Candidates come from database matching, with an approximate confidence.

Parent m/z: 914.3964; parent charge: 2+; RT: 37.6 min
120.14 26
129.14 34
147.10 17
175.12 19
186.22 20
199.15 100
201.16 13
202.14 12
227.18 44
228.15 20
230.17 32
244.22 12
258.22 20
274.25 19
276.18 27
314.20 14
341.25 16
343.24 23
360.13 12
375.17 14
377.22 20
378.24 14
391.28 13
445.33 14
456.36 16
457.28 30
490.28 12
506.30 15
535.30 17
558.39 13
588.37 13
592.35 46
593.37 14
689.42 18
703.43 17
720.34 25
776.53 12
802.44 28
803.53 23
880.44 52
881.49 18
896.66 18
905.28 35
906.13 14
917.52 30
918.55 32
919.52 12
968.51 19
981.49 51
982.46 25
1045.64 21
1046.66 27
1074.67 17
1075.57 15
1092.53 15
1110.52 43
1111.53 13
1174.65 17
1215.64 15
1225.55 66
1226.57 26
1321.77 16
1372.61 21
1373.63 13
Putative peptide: ILNDFDETC[+57.0215]QGC[+57.0215]VEK, 99%
PTMs: carbamidomethylation on C9 and carbamidomethylation on C12 | Calculated mass: 1826.7815 Da | Precursor error: -1.8 ppm | Explained intensity: 55% | Order not fixed by the main ion series: none
Peak labels:
147.10  y1 +K
276.18  y2 +E
375.17  y3 +V
535.30  y4 +C[+57.0215]
592.35  y5 +G
720.34  y6 +Q
880.44  y7 +C[+57.0215]
981.49  y8 +T
1110.52  y9 +E
1225.55  y10 +D
1372.61  y11 +F
227.18  b2 +IL
341.25  b3 +N
456.36  b4 +D
129.14  y1-H2O
258.22  y2-H2O
703.43  y6-NH3
1092.53  y9-H2O
199.15  a2
905.28  p-H2O++
120.14  imm F
593.37  y5 M+1
881.49  y7 M+1
982.46  y8 M+1
1111.53  y9 M+1
1226.57  y10 M+1
1373.63  y11 M+1

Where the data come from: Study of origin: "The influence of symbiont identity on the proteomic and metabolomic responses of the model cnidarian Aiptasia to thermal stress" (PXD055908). The analysed material came from Exaiptasia diaphana. The sample: material: host tissue fraction (symbionts removed). Protein digestion was performed with trypsin. Note that the data were acquired on Orbitrap Fusion Lumos with HCD fragmentation. Fragment masses are of low resolution, good to about 0.5 m/z.